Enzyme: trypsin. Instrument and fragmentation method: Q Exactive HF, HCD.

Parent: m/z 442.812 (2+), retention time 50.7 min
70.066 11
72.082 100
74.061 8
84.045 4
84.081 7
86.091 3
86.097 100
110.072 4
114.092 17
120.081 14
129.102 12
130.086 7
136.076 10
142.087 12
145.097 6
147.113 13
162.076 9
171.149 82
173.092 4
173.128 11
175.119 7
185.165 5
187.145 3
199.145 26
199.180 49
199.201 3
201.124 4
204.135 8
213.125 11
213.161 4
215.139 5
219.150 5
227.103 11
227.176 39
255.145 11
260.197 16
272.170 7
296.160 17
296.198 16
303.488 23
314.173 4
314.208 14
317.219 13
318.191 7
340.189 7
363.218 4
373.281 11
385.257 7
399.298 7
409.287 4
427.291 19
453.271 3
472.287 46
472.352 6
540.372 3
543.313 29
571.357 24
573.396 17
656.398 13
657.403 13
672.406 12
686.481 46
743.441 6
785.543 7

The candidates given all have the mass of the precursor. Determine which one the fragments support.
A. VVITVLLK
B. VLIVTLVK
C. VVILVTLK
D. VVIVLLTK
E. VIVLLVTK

Candidate A, VVITVLLK. b and y ions matched to peaks: 8 for A, 3 for B, 6 for C, 5 for D and 4 for E.

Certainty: 99%
Annotated peaks: {"72.082": "imm(V)", "74.061": "imm(T)", "84.081": "imm(K-17)", "86.097": "imm(L/I)", "129.102": "y1-18", "130.086": "y1-17", "147.113": "y1", "171.149": "a2", "173.128": "TV-28 internal", "185.165": "VI-28 internal", "187.145": "IT-28 internal", "199.145": "b2", "199.180": "LL-28 internal", "201.124": "TV internal", "213.161": "VI internal", "215.139": "IT internal", "227.176": "LL internal", "260.197": "y2", "296.198": "VIT-18 internal", "314.208": "VIT internal", "373.281": "y3", "427.291": "ITVL internal", "472.352": "y4", "573.396": "y5", "686.481": "y6", "785.543": "y7"}